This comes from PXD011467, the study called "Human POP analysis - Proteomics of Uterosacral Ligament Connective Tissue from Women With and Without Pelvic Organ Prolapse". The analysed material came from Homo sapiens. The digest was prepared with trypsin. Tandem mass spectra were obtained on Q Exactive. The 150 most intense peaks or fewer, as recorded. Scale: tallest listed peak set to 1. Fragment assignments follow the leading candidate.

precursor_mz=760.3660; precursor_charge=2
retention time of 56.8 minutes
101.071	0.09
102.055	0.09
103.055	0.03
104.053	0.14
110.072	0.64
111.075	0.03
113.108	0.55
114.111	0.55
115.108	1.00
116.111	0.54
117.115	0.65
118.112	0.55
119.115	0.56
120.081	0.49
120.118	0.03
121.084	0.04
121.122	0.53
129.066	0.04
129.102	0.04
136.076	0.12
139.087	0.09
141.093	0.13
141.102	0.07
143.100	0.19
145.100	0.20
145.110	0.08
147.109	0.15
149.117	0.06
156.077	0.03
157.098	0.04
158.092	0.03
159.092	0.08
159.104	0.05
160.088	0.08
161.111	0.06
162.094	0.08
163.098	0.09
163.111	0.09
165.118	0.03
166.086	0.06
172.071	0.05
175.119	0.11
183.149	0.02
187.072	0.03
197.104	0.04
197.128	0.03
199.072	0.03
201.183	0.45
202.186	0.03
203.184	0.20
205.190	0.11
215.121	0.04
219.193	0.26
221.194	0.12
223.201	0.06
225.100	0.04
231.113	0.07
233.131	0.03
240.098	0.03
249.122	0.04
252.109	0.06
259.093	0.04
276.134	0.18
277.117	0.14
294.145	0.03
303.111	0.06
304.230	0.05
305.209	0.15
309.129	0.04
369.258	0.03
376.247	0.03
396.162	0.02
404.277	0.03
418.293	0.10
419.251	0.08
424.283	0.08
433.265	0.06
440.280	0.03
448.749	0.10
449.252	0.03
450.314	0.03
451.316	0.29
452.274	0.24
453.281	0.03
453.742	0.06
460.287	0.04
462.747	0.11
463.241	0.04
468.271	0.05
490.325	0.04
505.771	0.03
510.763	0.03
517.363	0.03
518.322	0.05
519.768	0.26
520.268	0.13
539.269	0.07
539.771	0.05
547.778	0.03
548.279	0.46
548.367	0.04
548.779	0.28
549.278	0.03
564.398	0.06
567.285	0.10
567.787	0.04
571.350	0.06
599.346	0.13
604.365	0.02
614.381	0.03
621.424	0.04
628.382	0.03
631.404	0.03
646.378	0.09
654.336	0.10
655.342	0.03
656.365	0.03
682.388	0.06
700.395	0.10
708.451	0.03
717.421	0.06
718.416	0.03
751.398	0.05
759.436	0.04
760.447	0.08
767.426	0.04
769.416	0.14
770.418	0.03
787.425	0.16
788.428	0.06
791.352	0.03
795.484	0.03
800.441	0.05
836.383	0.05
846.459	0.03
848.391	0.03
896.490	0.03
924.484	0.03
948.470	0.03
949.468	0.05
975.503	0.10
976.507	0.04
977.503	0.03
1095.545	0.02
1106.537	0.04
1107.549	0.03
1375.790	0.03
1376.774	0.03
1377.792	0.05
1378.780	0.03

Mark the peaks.
m/z 166.086: y1 +F
m/z 294.145: y2 +Q
m/z 599.346: b2 +(itraq8)-FF
m/z 700.395: b3 +T
m/z 787.425: b4 +S
m/z 924.484: b5 +H
m/z 462.747: b5++
m/z 519.768: b6++ +N
m/z 1095.545: b7 +G
m/z 548.279: b7++
m/z 276.134: y2-H2O
m/z 277.117: y2-NH3
m/z 682.388: b3-H2O
m/z 769.416: b4-H2O
m/z 453.742: b5-H2O++
m/z 510.763: b6-H2O++
m/z 539.269: b7-H2O++
m/z 424.283: a1
m/z 571.350: a2
m/z 759.436: a4
m/z 896.490: a5
m/z 303.111: int. NGM
m/z 309.129: int. HNG
m/z 396.162: int. SHNG
m/z 101.071: immonium Q
m/z 104.053: immonium M
m/z 110.072: immonium H
m/z 113.108: reporter
m/z 114.111: reporter
m/z 115.108: reporter
m/z 116.111: reporter
m/z 117.115: reporter
m/z 118.112: reporter
m/z 119.115: reporter
m/z 120.118: reporter
m/z 121.122: reporter
m/z 111.075: immonium H isotope
m/z 520.268: b6++ isotope
m/z 539.771: b7-H2O++ isotope
m/z 548.779: b7++ isotope
m/z 549.278: b7++ 2nd isotope
m/z 770.418: b4-H2O isotope
m/z 788.428: b4 isotope

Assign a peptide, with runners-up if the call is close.
(itraq8)-FFTSHNGMQF, probability 99%

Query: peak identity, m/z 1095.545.
Ion b7 is the peak at m/z 1095.545: the first 7 residues (FFTSHNG), charge 1+.

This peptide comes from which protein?
Fibrinogen gamma chain (FGG, P02679), residues 329 to 338.

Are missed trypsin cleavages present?
Missed cleavages: none.

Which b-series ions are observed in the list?
b2, b3, b4, b5, b6 and b7.